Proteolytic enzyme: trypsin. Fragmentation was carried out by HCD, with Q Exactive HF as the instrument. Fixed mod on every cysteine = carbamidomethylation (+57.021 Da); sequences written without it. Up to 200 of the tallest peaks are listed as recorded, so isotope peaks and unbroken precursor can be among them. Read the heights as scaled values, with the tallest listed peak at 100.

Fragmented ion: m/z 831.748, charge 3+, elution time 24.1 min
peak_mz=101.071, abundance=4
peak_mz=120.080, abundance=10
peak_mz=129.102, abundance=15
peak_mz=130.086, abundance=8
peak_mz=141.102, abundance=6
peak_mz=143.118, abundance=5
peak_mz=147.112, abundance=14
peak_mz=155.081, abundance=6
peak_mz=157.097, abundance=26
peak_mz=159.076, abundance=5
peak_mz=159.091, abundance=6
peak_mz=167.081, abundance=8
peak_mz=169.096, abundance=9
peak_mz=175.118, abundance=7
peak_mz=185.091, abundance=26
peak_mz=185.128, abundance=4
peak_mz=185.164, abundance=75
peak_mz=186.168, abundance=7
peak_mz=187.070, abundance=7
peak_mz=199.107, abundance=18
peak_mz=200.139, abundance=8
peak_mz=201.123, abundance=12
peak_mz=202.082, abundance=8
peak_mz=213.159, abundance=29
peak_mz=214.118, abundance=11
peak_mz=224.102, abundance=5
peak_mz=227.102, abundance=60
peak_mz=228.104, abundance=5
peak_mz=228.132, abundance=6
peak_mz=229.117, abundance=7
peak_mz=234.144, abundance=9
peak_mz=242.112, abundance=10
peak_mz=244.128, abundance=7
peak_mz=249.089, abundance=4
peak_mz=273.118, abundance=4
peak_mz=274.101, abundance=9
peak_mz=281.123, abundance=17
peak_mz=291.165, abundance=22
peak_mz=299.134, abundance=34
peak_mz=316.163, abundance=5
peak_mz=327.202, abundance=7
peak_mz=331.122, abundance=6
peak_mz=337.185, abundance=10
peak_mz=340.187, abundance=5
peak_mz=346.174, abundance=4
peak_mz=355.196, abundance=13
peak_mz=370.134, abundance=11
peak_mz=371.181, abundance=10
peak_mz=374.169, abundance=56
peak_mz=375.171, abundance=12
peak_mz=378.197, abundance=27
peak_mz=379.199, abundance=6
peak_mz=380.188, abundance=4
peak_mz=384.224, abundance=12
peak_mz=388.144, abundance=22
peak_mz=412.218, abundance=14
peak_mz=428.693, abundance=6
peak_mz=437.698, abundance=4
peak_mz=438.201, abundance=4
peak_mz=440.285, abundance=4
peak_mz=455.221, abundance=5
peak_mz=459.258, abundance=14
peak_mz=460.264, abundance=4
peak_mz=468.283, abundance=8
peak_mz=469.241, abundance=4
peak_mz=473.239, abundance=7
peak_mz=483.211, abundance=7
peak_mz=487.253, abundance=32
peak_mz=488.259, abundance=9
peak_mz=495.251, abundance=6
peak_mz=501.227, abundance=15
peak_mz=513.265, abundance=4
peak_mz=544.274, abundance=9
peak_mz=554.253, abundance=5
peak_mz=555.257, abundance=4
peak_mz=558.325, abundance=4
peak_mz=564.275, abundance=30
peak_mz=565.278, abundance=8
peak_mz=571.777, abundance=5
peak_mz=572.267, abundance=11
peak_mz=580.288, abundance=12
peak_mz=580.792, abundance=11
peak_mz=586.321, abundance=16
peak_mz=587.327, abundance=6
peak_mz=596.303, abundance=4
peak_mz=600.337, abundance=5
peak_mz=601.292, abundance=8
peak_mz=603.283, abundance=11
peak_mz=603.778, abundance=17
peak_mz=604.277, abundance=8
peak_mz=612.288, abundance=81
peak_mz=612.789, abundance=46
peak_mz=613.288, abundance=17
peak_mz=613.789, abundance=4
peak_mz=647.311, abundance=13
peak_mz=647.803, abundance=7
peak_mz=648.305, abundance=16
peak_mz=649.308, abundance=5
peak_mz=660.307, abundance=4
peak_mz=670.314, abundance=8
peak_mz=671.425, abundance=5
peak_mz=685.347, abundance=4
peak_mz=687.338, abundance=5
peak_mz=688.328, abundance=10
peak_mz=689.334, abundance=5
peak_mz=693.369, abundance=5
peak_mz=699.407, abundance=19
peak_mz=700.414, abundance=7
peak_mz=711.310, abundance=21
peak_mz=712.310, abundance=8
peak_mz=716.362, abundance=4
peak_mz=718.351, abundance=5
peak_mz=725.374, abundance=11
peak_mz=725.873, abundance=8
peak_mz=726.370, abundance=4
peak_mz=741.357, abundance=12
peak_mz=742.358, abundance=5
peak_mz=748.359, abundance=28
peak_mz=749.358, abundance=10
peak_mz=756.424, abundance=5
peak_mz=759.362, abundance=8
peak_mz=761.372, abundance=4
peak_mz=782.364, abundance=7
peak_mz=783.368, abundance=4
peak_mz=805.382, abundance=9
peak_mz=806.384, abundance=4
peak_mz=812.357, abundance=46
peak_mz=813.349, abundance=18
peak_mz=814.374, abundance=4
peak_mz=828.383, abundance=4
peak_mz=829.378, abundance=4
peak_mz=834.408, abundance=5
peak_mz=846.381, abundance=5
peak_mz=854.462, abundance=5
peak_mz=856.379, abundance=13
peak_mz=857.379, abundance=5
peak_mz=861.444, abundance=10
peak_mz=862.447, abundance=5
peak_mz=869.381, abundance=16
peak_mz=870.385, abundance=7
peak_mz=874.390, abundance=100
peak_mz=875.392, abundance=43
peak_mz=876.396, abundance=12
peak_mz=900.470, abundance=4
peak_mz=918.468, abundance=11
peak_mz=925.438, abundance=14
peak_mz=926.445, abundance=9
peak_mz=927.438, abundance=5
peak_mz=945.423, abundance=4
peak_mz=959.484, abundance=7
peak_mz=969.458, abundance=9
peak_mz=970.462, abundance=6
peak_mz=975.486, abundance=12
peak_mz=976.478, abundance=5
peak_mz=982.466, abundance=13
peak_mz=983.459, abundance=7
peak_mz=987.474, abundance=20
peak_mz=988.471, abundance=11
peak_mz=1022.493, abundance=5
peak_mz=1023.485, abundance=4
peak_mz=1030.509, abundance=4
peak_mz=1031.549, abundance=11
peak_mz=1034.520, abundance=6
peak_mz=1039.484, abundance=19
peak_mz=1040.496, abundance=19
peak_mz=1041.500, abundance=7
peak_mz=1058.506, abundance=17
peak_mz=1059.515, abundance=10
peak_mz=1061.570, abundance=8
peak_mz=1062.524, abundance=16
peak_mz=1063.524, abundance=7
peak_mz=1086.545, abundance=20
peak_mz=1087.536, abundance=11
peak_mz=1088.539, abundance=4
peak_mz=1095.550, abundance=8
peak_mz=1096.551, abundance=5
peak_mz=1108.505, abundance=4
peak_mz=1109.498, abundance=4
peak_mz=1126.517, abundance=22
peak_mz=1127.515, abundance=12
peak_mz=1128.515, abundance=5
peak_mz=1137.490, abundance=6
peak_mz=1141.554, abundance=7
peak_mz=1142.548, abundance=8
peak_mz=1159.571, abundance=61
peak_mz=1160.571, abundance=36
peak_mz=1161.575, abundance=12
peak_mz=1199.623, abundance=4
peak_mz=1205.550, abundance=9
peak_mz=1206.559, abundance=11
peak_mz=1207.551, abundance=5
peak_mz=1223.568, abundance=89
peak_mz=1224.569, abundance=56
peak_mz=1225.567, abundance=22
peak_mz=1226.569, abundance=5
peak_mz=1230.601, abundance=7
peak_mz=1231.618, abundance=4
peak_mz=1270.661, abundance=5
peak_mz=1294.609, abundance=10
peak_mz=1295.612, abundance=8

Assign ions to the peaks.
120.080: immonium F, 129.102: y1-18, 130.086: y1-17, 147.112: y1, 159.091: immonium W, 185.164: a2, 186.168: a2 iso1, 202.082: int. GGS, 213.159: b2, 228.132: int. LGG, 234.144: y2, 273.118: int. GGSA, 274.101: int. SAD, 281.123: int. PSN-18, 291.165: y3, 299.134: int. PSN, 331.122: int. GSAD, 340.187: int. LPE, 374.169: int. PEF, 375.171: int. PEF iso1, 378.197: y4, 379.199: y4 iso1, 412.218: int. PSNL, 487.253: int. LPEF, 488.259: int. LPEF iso1, 513.265: int. PSNLT, 544.274: int. PEFLG, 558.325: a5, 564.275: y5, 565.278: y5 iso1, 580.288: y11-64^2, 580.792: y11-64^2 iso1, 586.321: b5, 587.327: b5 iso1, 601.292: int. PEFLGG, 603.283: y11-18^2, 603.778: y11-17^2, 604.277: y11-17^2 iso1, 612.288: y11^2, 612.789: y11^2 iso1, 613.288: y11^2 iso2, 613.789: y11^2 iso3, 647.311: y6-64, 647.803: y12^2, 699.407: b6, 700.414: b6 iso1, 711.310: y6, 712.310: y6 iso1, 748.359: y7-64, 749.358: y7-64 iso1, 756.424: b7, 812.357: y7, 861.444: y8-64, 862.447: y8-64 iso1, 925.438: y8, 926.445: y8 iso1, 975.486: y9-64, 1039.484: y9, 1040.496: y9 iso1, 1041.500: y9 iso2, 1062.524: y10-64, 1063.524: y10-64 iso1, 1086.545: b11, 1108.505: y10-18, 1109.498: y10-17, 1126.517: y10, 1127.515: y10 iso1, 1128.515: y10 iso2, 1159.571: y11-64, 1160.571: y11-64 iso1, 1161.575: y11-64 iso2, 1199.623: b12, 1205.550: y11-18, 1206.559: y11-18 iso1, 1223.568: y11, 1224.569: y11 iso1, 1225.567: y11 iso2, 1226.569: y11 iso3, 1230.601: y12-64, 1270.661: b13, 1294.609: y12, 1295.612: y12 iso1

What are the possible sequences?
VLPEFLGGSADLAPSNLTM[Oxidation]WSGSK
Confidence in the match: 0.99